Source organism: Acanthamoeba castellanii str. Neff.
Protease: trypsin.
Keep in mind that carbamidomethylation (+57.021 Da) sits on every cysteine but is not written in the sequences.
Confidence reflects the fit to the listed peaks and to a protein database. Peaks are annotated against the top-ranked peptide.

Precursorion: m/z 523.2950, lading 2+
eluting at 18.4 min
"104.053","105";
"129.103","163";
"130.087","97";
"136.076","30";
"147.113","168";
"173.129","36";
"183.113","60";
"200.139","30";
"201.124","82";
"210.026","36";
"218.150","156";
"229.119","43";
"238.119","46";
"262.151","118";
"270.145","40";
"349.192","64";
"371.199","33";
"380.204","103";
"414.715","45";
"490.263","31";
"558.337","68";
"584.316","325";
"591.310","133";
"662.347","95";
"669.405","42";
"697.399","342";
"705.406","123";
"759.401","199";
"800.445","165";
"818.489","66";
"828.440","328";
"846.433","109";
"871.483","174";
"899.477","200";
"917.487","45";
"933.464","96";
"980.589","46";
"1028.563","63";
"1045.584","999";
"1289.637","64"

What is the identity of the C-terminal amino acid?
It is lysine (K).

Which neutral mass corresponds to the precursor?
Neutral mass: 1044.575 Da; formula: (m/z − 1.00728) × 2.

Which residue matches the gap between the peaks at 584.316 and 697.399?
Observed 113.083, residue mass 113.084, matched to leucine or isoleucine (L/I).

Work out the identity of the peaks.
104.05 (Imm-M), 129.10 (y1-H2O), 130.09 (y1-NH3), 147.11 (y1), 200.14 (y2-H2O), 201.12 (y2-NH3), 218.15 (y2), 349.19 (y3), 584.32 (b5), 669.41 (a6), 697.40 (b6), 800.45 (a7), 828.44 (b7), 871.48 (a8), 899.48 (b8), 1045.58 (precursor)

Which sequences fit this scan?
RAINELMAK (confident, 99%)